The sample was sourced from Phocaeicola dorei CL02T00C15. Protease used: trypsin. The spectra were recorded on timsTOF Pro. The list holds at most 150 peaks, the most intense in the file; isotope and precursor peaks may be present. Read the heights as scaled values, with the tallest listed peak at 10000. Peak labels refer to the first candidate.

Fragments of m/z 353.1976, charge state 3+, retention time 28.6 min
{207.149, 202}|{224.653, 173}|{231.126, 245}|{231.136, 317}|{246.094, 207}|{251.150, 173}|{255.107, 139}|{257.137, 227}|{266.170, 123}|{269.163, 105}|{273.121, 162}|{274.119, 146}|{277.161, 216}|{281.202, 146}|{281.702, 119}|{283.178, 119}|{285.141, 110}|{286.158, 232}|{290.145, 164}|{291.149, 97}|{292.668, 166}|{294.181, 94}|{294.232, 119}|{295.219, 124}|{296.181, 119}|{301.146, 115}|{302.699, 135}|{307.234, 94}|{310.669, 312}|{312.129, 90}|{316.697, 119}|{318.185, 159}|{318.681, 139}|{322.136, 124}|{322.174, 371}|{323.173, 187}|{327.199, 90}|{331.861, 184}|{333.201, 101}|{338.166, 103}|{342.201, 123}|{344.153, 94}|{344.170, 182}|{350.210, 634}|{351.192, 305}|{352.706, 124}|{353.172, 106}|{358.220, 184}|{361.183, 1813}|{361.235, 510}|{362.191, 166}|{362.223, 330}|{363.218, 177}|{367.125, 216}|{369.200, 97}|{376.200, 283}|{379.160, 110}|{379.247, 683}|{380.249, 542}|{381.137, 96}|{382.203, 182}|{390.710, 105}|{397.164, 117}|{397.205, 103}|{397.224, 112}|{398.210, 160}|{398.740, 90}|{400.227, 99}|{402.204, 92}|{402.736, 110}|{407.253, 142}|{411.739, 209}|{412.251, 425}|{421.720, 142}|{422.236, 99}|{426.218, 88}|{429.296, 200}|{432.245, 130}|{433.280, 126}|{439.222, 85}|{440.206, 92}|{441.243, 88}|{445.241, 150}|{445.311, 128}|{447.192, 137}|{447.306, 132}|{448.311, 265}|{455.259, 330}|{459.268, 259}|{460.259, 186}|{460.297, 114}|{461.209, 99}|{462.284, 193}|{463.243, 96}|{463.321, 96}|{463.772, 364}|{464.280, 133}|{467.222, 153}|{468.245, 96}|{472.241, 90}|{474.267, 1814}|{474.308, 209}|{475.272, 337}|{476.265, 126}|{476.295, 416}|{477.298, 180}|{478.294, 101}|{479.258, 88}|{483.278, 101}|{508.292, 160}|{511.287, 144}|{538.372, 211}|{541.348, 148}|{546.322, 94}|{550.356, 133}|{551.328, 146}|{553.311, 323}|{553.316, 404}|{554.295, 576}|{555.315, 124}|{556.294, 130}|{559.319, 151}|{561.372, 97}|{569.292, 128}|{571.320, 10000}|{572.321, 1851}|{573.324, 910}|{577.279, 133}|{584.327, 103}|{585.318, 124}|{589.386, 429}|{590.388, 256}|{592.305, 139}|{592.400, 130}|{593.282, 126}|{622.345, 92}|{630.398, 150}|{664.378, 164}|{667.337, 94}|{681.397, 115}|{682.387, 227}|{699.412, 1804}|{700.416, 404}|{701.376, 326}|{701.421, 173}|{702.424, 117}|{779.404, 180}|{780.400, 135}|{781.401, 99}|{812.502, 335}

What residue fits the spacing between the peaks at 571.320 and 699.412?
Subtraction gives 128.092, which matches the residue mass of lysine (K) (128.095).

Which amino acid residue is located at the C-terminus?
Arginine, written R.

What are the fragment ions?
571.320 -> y5, 572.321 -> y5 iso1, 474.267 -> y4, 361.183 -> y3, 699.412 -> y6, 573.324 -> y5 iso2, 350.210 -> y6++, 554.295 -> y5-NH3, 700.416 -> y6 iso1, 463.772 -> y8++, 475.272 -> y4 iso1, 812.502 -> y7, 455.259 -> y8-NH3++, 553.311 -> y5-H2O, 286.158 -> y5++, 682.387 -> y6-NH3, 277.161 -> y5-H2O++, 246.094 -> b2, 701.421 -> y6 iso2, 292.668 -> b5++, 290.145 -> y2, 273.121 -> y2-NH3, 702.424 -> y6 iso3, 681.397 -> y6-H2O, 397.205 -> internal PLAD, 584.327 -> b5, 344.153 -> y3-NH3

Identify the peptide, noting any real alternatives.
MNIKPLADR - 0.99

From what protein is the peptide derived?
Co-chaperonin GroES (groS, A0A076J271), residues 1 to 9.

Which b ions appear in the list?
b2 and b5.